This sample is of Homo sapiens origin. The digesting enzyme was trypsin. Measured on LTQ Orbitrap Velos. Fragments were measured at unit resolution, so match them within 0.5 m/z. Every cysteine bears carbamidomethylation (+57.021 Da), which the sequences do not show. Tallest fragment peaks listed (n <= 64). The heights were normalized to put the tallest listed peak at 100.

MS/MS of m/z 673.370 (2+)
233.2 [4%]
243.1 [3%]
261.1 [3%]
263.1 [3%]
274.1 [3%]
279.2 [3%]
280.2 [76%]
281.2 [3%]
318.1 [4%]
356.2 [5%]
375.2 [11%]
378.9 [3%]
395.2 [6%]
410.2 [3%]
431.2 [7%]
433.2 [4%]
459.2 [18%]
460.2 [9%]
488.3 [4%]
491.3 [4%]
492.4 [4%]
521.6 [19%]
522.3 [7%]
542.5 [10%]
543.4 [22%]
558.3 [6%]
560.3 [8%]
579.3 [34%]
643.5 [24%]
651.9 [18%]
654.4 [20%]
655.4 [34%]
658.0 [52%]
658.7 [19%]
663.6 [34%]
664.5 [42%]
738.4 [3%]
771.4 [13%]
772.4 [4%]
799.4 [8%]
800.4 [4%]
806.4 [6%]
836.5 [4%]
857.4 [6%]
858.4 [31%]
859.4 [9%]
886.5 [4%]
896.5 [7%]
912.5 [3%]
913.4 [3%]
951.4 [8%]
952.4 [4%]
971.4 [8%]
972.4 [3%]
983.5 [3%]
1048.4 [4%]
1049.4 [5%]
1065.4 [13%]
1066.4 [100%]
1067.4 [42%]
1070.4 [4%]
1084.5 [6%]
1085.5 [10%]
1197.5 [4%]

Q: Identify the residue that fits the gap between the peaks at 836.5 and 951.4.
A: The interval measures 114.9 and matches aspartate (D), residue mass 115.0.

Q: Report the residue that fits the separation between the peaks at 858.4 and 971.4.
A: Spacing 113.0 -> leucine or isoleucine (L/I), residue mass 113.1.

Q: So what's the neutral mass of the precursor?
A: The expression (m/z − 1.00728) × 2 evaluates to 1344.725 Da.

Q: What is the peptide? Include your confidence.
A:
- LFNLSK(+4)EDDVR(+6) (confidence 0.99)

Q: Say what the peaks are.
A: 280.2 y2, 395.2 y3, 771.4 y6, 858.4 y7, 971.4 y8, 1085.5 y9, 543.4 y9++, 261.1 b2, 375.2 b3, 488.3 b4, 836.5 b7, 951.4 b8, 1066.4 b9, 263.1 y2-NH3, 243.1 b2-H2O, 558.3 b5-NH3, 1048.4 b9-H2O, 1049.4 b9-NH3, 233.2 a2, 664.5 prec-H2O++, 772.4 y6 isotope, 859.4 y7 isotope, 952.4 b8 isotope, 972.4 y8 isotope, 1067.4 b9 isotope

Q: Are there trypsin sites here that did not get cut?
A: Missed cleavages: none.

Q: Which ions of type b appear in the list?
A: b2, b3, b4, b7, b8 and b9.